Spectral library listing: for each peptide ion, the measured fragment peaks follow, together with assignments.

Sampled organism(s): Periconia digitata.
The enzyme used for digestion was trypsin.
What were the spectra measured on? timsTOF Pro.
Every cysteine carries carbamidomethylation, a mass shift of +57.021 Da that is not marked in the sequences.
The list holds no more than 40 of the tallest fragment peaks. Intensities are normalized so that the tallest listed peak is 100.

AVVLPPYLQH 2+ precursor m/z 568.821
270.178 5 b3
358.173 1 PPY internal
383.266 2 b4
397.217 2 y3
471.255 4 LPPY internal
504.256 5
517.302 2
531.586 4
531.921 3
532.251 2
548.300 2
599.313 8 PPYLQ internal
617.327 6
657.330 14 y5
661.375 3
665.386 2
692.384 3
712.400 2
716.382 5
723.360 2
737.360 2 y6-NH3
739.360 2
754.382 100 y6
796.873 1
797.381 4
849.463 2
852.413 2
867.464 17 y7
901.451 1
904.482 7
909.445 9
965.491 2
966.535 7 y8
1007.510 3
1119.546 2
1136.600 10
1138.539 2
1253.566 3
1366.663 7
1495.695 2
Estimated confidence: confident, 99%